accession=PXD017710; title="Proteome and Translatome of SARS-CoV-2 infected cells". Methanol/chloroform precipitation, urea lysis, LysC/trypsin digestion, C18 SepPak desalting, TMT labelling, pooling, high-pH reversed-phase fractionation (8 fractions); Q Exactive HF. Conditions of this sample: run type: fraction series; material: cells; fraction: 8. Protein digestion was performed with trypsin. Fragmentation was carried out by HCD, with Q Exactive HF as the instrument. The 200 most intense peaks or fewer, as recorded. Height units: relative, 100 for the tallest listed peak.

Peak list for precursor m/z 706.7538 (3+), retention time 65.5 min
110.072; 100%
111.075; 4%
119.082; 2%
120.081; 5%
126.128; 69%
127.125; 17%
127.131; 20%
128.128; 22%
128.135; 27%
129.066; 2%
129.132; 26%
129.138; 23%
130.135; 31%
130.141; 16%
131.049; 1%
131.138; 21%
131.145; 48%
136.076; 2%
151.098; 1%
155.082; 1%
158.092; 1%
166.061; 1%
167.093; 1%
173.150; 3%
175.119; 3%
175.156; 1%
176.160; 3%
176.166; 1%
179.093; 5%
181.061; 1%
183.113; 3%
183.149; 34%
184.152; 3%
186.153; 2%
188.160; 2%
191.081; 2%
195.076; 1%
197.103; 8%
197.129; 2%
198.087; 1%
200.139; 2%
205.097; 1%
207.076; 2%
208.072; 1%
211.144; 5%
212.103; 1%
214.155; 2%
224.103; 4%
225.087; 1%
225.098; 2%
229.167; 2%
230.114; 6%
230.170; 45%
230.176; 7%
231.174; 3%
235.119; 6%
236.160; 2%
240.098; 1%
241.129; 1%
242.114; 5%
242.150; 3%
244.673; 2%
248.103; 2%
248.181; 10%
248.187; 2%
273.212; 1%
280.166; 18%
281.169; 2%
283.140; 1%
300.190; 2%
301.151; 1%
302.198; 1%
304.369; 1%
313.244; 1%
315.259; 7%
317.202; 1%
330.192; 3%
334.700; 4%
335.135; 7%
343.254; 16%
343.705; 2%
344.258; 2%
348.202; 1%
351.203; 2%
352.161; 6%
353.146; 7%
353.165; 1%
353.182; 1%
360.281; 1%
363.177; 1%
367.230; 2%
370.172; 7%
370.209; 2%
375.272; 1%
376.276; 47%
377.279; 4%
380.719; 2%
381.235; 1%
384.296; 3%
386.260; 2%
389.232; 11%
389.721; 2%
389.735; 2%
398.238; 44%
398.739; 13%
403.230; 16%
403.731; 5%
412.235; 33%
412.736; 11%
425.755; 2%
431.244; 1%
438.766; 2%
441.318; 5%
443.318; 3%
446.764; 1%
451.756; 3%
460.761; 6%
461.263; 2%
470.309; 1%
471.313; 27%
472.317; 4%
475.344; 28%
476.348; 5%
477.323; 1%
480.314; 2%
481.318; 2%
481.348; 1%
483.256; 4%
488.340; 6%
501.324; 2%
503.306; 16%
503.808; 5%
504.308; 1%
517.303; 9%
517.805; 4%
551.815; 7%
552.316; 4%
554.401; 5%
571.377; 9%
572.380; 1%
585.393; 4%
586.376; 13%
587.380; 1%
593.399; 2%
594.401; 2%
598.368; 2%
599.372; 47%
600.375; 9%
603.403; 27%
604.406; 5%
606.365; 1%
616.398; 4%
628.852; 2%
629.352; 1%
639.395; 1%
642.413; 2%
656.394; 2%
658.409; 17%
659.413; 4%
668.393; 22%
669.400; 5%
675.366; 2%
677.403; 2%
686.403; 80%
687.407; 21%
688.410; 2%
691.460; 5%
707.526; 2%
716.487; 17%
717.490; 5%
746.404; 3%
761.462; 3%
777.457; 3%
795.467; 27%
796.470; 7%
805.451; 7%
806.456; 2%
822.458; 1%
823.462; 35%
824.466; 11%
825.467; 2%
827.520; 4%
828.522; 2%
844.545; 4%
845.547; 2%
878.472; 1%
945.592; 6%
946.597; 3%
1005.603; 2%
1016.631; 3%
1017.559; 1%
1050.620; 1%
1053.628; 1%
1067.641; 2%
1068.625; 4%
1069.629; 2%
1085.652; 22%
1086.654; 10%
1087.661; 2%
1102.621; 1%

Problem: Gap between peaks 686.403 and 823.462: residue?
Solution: The difference is 137.059, which corresponds to histidine (H), residue mass 137.059.

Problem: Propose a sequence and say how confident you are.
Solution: (tmt)-LQQSHPLS(-h2o)ATQIQVK(tmt)
Certainty: 90%
Other contenders: none

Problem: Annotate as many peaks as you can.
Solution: 376.276 -> y1, 475.344 -> y2, 603.403 -> y3, 716.487 -> y4, 844.545 -> y5, 945.592 -> y6, 1016.631 -> y7, 1085.652 -> y8, 343.254 -> b1, 471.313 -> b2, 599.372 -> b3, 686.403 -> b4, 823.462 -> b5, 412.235 -> b5(2+), 460.761 -> b6(2+), 517.303 -> b7(2+), 1102.621 -> b8, 551.815 -> b8(2+), 822.458 -> b13(2+), 585.393 -> y3-H2O, 586.376 -> y3-NH3, 827.520 -> y5-NH3, 1067.641 -> y8-H2O, 1068.625 -> y8-NH3, 639.395 -> y10-H2O(2+), 668.393 -> b4-H2O, 805.451 -> b5-H2O, 403.230 -> b5-H2O(2+), 451.756 -> b6-H2O(2+), 628.852 -> b10-H2O(2+), 315.259 -> a1, 443.318 -> a2, 571.377 -> a3, 658.409 -> a4, 795.467 -> a5, 183.113 -> int LS(-h2o), 183.149 -> int PL-CO, 197.103 -> int SH-CO, 211.144 -> int PL, 212.103 -> int TQ-H2O, 214.155 -> int QI-CO, 224.103 -> int S(-h2o)AT-H2O, 225.098 -> int SH, 230.114 -> int TQ, 235.119 -> int HP, 242.114 -> int S(-h2o)AT, 242.150 -> int QI, 280.166 -> int PLS(-h2o), 283.140 -> int ATQ-H2O, 301.151 -> int ATQ, 348.202 -> int HPL, 351.203 -> int PLS(-h2o)A, 370.172 -> int S(-h2o)ATQ, 370.209 -> int QIQ, 110.072 -> imm. H, 230.170 -> cleaved tag, 126.128 -> tag reporter, 127.125 -> tag reporter, 127.131 -> tag reporter, 128.128 -> tag reporter, 128.135 -> tag reporter, 129.132 -> tag reporter, 129.138 -> tag reporter, 130.135 -> tag reporter, 130.141 -> tag reporter, 131.138 -> tag reporter, 131.145 -> tag reporter, 111.075 -> imm. H M+1, 184.152 -> int PL-CO M+1, 231.174 -> cleaved tag M+1, 281.169 -> int PLS(-h2o) M+1, 344.258 -> b1 M+1, 377.279 -> y1 M+1, 403.731 -> b5-H2O(2+) M+1, 412.736 -> b5(2+) M+1, 461.263 -> b6(2+) M+1, 472.317 -> b2 M+1, 476.348 -> y2 M+1, 517.805 -> b7(2+) M+1, 552.316 -> b8(2+) M+1, 572.380 -> a3 M+1, 587.380 -> y3-NH3 M+1, 600.375 -> b3 M+1, 604.406 -> y3 M+1, 629.352 -> b10-H2O(2+) M+1, 659.413 -> a4 M+1, 669.400 -> b4-H2O M+1, 687.407 -> b4 M+1, 688.410 -> b4 M+2, 717.490 -> y4 M+1, 796.470 -> a5 M+1, 806.456 -> b5-H2O M+1, 824.466 -> b5 M+1, 825.467 -> b5 M+2, 828.522 -> y5-NH3 M+1, 845.547 -> y5 M+1, 946.597 -> y6 M+1, 1069.629 -> y8-NH3 M+1, 1086.654 -> y8 M+1, 1087.661 -> y8 M+2

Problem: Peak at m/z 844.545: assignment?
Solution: What appears at m/z 844.545 is y5, namely the last 5 residues (QIQVK), charge 1+.

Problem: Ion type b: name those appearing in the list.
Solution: b1, b2, b3, b4, b5, b6, b7, b8 and b13.

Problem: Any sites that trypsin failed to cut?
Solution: None present.